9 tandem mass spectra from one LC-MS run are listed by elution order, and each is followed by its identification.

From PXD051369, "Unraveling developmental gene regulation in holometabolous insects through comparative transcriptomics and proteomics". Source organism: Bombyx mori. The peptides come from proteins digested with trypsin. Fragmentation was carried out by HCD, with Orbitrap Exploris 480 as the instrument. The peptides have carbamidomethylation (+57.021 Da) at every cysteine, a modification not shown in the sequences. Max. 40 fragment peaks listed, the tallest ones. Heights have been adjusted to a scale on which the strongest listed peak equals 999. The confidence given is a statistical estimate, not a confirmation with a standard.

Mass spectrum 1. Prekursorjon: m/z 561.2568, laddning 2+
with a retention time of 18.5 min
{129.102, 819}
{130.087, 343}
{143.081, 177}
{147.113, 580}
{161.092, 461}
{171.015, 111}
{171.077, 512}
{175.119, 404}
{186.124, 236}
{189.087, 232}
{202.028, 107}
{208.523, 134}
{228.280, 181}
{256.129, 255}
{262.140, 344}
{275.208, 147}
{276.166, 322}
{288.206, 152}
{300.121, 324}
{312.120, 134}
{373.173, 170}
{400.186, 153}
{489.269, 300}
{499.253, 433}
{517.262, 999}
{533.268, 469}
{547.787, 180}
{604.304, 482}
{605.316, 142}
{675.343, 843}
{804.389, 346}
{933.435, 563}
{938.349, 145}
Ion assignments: 175.119 [y(1)], 276.166 [y(2)], 533.268 [y(4)], 604.304 [y(5)], 675.343 [y(6)], 804.389 [y(7)], 933.435 [y(8)], 189.087 [b(2)], 171.077 [b(2)-H2O], 300.121 [b(3)-H2O], 161.092 [a(2)], 143.081 [internal AA], 400.186 [internal EAAQ]
Best hit: STEEAAQETR
Estimated confidence: 99%
Alternatives: none in contention

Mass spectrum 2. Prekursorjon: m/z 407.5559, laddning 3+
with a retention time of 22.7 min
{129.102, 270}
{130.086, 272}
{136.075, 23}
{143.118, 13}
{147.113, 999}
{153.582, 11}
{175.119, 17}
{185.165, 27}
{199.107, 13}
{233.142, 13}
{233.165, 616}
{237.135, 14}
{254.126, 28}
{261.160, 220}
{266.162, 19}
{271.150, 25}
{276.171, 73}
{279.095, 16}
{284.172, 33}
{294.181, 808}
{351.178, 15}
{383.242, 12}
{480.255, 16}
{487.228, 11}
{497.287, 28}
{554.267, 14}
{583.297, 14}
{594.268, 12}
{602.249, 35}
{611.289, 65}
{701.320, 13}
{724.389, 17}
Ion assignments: 147.113 [y(1)], 284.172 [y(2)], 383.242 [y(3)], 497.287 [y(4)], 271.150 [b(2)], 554.267 [b(5)], 611.289 [b(6)], 129.102 [y(1)-H2O], 130.086 [y(1)-NH3], 266.162 [y(2)-H2O], 480.255 [y(4)-NH3], 254.126 [b(2)-NH3], 351.178 [b(3)-NH3], 594.268 [b(6)-NH3], 583.297 [a(6)], 237.135 [internal VH]
Best hit: NRPEGGLNVHK
Estimated confidence: 99%
Alternatives: none in contention

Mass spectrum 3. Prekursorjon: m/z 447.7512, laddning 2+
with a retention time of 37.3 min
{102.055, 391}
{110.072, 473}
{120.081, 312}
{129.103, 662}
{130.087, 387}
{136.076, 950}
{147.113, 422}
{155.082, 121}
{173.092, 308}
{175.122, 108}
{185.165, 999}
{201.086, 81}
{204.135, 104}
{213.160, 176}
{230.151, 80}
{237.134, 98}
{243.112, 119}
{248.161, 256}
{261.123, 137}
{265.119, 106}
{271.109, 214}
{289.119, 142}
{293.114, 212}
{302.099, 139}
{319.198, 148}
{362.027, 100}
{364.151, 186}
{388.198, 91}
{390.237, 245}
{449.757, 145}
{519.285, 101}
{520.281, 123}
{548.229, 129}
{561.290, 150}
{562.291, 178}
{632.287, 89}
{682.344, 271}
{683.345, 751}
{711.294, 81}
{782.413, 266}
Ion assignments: 147.113 [y(1)], 248.161 [y(2)], 319.198 [y(3)], 390.237 [y(4)], 682.344 [y(6)], 213.160 [b(2)], 129.103 [y(1)-H2O], 130.087 [y(1)-NH3], 230.151 [y(2)-H2O], 185.165 [a(2)], 155.082 [internal AT-H2O], 173.092 [internal AT], 201.086 [internal EA], 265.119 [internal YE-CO], 293.114 [internal YE], 364.151 [internal YEA], 102.055 [immonium E], 136.076 [immonium Y]
Best hit: IVYEAATK
Estimated confidence: 99%
Alternatives: none in contention

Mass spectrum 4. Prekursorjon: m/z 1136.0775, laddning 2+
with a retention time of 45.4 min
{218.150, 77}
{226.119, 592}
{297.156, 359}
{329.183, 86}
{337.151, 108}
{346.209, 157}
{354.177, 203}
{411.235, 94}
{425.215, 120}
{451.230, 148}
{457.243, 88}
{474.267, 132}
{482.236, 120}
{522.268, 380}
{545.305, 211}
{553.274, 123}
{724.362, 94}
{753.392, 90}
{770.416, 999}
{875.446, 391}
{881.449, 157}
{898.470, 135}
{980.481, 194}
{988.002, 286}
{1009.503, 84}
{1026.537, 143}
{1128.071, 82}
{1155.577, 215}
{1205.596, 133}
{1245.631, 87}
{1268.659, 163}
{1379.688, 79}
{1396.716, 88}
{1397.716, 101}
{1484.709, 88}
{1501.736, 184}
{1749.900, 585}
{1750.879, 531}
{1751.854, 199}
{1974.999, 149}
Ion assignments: 218.150 [y(2)], 346.209 [y(3)], 474.267 [y(4)], 545.305 [y(5)], 770.416 [y(7)], 898.470 [y(8)], 1026.537 [y(9)], 1155.577 [y(10)], 1268.659 [y(11)], 1396.716 [y(12)], 1749.900 [y(15)], 1974.999 [y(17)], 988.002 [y(17)²⁺], 297.156 [b(3)], 522.268 [b(5)], 1245.631 [b(11)], 1501.736 [b(13)], 329.183 [y(3)-NH3], 457.243 [y(4)-NH3], 753.392 [y(7)-NH3], 881.449 [y(8)-NH3], 1009.503 [y(9)-NH3], 1379.688 [y(12)-NH3], 1484.709 [b(13)-NH3], 226.119 [internal PQ], 354.177 [internal QPQ], 425.215 [internal QPQA], 451.230 [internal PQPQ], 482.236 [internal QPQQ], 553.274 [internal PQAQQ], 724.362 [internal PQQQLE], 1397.716 [y(12) isotope]
Best hit: APQPQPQQQLEQQPQAQQAK
Estimated confidence: 99%
Alternatives: none in contention

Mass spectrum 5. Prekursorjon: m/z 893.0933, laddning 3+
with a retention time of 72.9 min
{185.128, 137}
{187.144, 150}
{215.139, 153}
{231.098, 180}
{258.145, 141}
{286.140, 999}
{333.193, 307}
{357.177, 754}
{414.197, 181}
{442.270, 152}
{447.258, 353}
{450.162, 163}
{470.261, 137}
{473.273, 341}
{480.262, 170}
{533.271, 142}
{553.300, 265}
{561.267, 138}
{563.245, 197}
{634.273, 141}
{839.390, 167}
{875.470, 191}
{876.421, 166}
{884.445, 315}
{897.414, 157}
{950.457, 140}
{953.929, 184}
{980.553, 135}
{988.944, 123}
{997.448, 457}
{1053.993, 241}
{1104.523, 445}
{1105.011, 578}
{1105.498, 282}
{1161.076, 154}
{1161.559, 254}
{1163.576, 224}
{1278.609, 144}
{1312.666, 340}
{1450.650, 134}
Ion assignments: 447.258 [y(4)], 950.457 [y(9)], 1163.576 [y(11)], 1278.609 [y(12)], 1450.650 [y(14)], 839.390 [y(16)²⁺], 953.929 [y(18)²⁺], 997.448 [y(19)²⁺], 1053.993 [y(20)²⁺], 1104.523 [y(21)²⁺], 1161.076 [y(22)²⁺], 286.140 [b(3)], 357.177 [b(4)], 470.261 [b(5)], 988.944 [y(19)-NH3²⁺], 553.300 [b(6)-H2O], 258.145 [a(3)], 442.270 [a(5)], 185.128 [internal LA], 187.144 [internal LT-CO], 215.139 [internal LT]
Best hit: DGLALTLSNDVQGDDGRPAYGDGKDK
Estimated confidence: 90%
Alternatives: none in contention

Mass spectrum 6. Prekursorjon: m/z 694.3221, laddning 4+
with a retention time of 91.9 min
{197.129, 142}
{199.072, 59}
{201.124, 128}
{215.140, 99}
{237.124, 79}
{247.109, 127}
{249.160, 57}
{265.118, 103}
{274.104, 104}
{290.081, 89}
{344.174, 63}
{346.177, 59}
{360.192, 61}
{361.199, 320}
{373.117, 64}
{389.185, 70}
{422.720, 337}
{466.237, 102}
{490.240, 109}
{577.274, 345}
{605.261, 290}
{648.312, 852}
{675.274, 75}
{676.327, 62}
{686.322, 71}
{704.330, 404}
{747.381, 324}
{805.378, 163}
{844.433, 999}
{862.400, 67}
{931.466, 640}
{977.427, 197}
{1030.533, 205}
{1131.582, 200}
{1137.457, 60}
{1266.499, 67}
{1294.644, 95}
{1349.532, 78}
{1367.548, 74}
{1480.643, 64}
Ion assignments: 361.199 [y(2)], 577.274 [y(4)], 648.312 [y(5)], 747.381 [y(6)], 844.433 [y(7)], 422.720 [y(7)²⁺], 931.466 [y(8)], 466.237 [y(8)²⁺], 1030.533 [y(9)], 1131.582 [y(10)], 1294.644 [y(11)], 389.185 [b(3)], 605.261 [b(5)], 704.330 [b(6)], 805.378 [b(7)], 862.400 [b(8)], 977.427 [b(9)], 1137.457 [b(10)], 1266.499 [b(11)], 1367.548 [b(12)], 1480.643 [b(13)], 344.174 [y(2)-NH3], 686.322 [b(6)-H2O], 1349.532 [b(12)-H2O], 675.274 [b(12)-H2O²⁺], 197.129 [internal PV], 201.124 [internal VT], 215.140 [internal TL], 237.124 [internal YT-CO], 247.109 [internal YT-H2O], 265.118 [internal YT], 274.104 [internal TGD], 290.081 [internal CE]
Best hit: KMETDVTGDCETLYTVSPVASEWR
Estimated confidence: 99%
Alternatives: none in contention

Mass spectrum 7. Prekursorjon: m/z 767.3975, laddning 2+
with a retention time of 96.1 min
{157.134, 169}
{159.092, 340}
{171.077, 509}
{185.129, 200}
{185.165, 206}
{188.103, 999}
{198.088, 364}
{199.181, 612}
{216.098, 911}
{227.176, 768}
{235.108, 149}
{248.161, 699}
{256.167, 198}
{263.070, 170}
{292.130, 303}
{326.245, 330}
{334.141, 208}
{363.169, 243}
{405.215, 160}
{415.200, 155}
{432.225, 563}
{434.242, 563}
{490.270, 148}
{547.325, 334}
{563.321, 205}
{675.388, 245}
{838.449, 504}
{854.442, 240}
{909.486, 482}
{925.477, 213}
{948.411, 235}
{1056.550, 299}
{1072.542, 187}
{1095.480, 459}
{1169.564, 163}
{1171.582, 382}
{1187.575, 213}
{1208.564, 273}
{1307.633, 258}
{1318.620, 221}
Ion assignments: 948.411 [y(8)], 1095.480 [y(9)], 1208.564 [y(10)], 1307.633 [y(11)], 227.176 [b(2)], 326.245 [b(3)], 199.181 [a(2)]
Best hit: IIVIFDQDVCSPK
Estimated confidence: 90%
Alternatives: none in contention
Likely interfering peptide: NTM[Oxidation]DFAYQLWTK, 2+, precursor 767.36. Ions: 216.098 [b(2)], 248.161 [y(2)], 434.242 [y(3)], 547.325 [y(4)], 675.388 [y(5)], 838.449 [y(6)], 909.486 [y(7)], 1056.550 [y(8)], 1171.582 [y(9)], 1318.620 [y(10)]

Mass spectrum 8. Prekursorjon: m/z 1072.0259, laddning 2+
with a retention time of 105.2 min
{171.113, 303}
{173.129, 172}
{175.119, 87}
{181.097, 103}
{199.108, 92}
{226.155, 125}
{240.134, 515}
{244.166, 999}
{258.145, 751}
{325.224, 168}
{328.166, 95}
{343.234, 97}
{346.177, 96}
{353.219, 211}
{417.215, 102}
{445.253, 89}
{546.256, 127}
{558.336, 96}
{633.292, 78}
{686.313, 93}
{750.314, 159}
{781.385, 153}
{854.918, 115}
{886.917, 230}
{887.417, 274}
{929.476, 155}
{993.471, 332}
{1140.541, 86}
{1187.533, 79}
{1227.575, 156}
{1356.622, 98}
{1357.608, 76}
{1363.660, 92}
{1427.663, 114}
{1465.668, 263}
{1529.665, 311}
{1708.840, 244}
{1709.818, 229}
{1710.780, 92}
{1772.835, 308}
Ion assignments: 244.166 [y(2)], 781.385 [y(6)], 993.471 [y(8)], 1140.541 [y(9)], 1227.575 [y(10)], 1356.622 [y(11)], 1427.663 [y(12)], 1772.835 [y(15)], 886.917 [y(15)²⁺], 171.113 [b(2)], 258.145 [b(3)], 226.155 [y(2)-H2O], 929.476 [y(8)-CH4SO], 1363.660 [y(12)-CH4SO], 854.918 [y(15)-CH4SO²⁺], 240.134 [b(3)-H2O], 353.219 [b(4)-H2O], 181.097 [internal PT-H2O], 199.108 [internal PT], 328.166 [internal PTF-H2O], 346.177 [internal PTF], 417.215 [internal PTFA], 546.256 [internal PTFAE], 633.292 [internal PTFAES], 750.314 [internal PDKFM[Oxidation]D], 887.417 [y(15)²⁺ isotope]
Best hit: GLSIPTFAESFPDKFM[Oxidation]DPK
Estimated confidence: 99%
Alternatives: none in contention

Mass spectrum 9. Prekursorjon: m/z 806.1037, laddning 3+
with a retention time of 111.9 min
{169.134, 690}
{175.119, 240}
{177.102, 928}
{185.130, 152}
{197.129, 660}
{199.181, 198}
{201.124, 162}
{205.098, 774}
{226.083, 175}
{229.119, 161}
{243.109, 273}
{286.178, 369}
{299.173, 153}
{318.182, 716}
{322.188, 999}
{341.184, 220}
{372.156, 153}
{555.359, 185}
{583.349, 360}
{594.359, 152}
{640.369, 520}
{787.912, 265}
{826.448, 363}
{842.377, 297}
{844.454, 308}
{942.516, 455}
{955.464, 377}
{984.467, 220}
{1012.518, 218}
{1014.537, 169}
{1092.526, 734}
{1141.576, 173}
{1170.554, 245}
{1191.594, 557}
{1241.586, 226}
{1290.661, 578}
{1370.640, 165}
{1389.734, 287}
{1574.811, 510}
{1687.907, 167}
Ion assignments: 175.119 [y(1)], 322.188 [y(2)], 842.377 [y(6)], 955.464 [y(7)], 1092.526 [y(8)], 1191.594 [y(9)], 1290.661 [y(10)], 1389.734 [y(11)], 1574.811 [y(13)], 787.912 [y(13)²⁺], 1687.907 [y(14)], 844.454 [y(14)²⁺], 942.516 [y(16)²⁺], 1014.537 [y(18)²⁺], 205.098 [b(2)], 318.182 [b(3)], 177.102 [a(2)], 169.134 [internal PV-CO], 185.130 [internal LA], 197.129 [internal PV], 243.109 [internal NQ], 299.173 [internal IGQ], 341.184 [internal GSPV], 594.359 [internal PVIGQV]
Best hit: GFLAGSPVIGQVVVHLNQYDFR
Estimated confidence: 90%
Alternatives: none in contention